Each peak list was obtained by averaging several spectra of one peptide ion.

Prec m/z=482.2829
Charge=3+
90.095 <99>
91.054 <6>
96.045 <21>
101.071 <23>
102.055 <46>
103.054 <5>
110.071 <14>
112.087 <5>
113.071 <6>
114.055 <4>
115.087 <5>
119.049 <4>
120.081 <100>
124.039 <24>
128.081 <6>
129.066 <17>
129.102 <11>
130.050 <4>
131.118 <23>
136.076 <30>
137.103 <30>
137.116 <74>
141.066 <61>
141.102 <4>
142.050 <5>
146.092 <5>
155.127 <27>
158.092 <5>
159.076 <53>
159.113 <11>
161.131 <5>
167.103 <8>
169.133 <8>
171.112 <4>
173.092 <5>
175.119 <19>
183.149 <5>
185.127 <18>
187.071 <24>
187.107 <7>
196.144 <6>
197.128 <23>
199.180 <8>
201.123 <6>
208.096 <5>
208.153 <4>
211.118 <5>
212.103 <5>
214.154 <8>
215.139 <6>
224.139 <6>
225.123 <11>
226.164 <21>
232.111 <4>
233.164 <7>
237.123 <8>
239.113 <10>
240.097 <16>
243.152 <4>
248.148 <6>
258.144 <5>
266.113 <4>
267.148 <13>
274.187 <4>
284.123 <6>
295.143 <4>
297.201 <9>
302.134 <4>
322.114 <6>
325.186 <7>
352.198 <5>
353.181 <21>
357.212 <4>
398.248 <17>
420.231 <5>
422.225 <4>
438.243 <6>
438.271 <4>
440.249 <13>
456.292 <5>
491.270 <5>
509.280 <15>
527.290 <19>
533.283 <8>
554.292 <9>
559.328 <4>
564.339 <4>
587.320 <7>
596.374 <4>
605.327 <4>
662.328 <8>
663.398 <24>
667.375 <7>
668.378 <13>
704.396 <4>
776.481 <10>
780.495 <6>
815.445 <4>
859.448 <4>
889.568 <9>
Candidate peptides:
#1 GELQQLIK[+8.0142]ETAAK[+8.0142] (secure, 99%)
Modified residues: a heavy SILAC label on K8 and a heavy SILAC label on K13
Chemical formula: C50[13C]12H109N13[15N]4O21
Calculated mass: 1443.8268 Da
Explained intensity: 29%
Bonds covered: 9 of 12
From protein: Glutaredoxin 4 (grxD, P0AC69)
Order not fixed by the main ion series: G1-E2, L3-Q5
Matched peaks:
mz,ion
101.071,Q immonium
102.055,E immonium
137.116,y1-H2O
155.127,y1
159.076,a2
187.071,b2
208.153,y2-H2O
226.164,y2
297.201,y3
398.248,y4
509.280,y5-H2O
527.290,y5
564.339,y10-H2O++
663.398,y6
776.481,y7
889.568,y8

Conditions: Sample: Escherichia coli. These are HCD spectra.